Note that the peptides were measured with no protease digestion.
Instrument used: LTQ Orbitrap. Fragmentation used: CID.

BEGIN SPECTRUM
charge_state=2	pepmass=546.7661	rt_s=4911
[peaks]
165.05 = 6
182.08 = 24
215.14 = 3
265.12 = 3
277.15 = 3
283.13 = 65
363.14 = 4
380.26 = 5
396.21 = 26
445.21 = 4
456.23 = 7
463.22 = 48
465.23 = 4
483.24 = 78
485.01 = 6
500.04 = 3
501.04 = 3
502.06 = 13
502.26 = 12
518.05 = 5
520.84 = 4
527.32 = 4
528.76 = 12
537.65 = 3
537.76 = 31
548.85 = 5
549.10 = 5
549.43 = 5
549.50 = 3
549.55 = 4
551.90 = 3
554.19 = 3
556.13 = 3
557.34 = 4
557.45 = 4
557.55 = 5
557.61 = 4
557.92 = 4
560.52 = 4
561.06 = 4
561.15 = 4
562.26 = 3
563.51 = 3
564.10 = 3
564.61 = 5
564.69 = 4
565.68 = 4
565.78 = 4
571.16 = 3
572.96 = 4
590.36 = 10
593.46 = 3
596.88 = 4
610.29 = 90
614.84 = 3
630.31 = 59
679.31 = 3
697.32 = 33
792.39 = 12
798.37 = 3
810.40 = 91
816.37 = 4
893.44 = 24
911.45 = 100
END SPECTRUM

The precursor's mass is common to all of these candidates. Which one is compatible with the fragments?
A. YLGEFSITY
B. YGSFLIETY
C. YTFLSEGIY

Answer: A

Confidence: 99%
Fragment annotation: {"y(1)": 182.08, "int. IT": 215.14, "y(2)-H2O": 265.12, "b(2)": 277.15, "y(2)": 283.13, "y(3)": 396.21, "b(4)-H2O": 445.21, "b(4)": 463.22, "y(4)-H2O": 465.23, "y(4)": 483.24, "precursor-H2O++": 537.76, "b(5)": 610.29, "y(5)": 630.31, "b(6)-H2O": 679.31, "b(6)": 697.32, "b(7)-H2O": 792.39, "y(7)-H2O": 798.37, "b(7)": 810.40, "y(7)": 816.37, "b(8)-H2O": 893.44, "b(8)": 911.45}